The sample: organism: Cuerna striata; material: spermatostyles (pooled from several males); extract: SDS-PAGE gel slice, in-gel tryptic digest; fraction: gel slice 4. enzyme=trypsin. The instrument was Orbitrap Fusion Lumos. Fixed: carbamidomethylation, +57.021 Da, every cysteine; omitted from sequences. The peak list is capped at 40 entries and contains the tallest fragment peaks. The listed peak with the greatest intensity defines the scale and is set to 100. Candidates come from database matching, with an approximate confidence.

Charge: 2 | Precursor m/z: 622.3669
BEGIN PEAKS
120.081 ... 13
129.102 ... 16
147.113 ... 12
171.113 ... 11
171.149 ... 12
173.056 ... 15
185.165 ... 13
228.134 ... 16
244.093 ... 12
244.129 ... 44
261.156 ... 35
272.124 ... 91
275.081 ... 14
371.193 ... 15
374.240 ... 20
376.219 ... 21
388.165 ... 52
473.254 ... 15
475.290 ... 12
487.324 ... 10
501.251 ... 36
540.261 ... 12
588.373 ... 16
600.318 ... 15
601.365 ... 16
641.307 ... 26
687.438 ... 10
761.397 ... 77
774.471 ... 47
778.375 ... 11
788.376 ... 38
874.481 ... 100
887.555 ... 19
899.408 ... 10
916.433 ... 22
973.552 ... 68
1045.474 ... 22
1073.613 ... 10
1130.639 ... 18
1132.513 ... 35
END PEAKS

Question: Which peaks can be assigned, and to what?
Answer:
147.11	y1
376.22	y4
475.29	y5
588.37	y6
687.44	y7
774.47	y8
887.56	y9
1073.61	y11
1130.64	y12
171.11	b2
228.13	b3
129.10	y1-H2O

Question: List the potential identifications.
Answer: LGGELSVLVAGTK (99%)
Probable co-eluting peptide: DGVVLCNLINK/2 at m/z 622.84, with b2 173.06, y2 261.16, b3 272.12, b4 371.19, y3 374.24, y4 487.32, y5 601.37, y6 761.40, y7 874.48, y8 973.55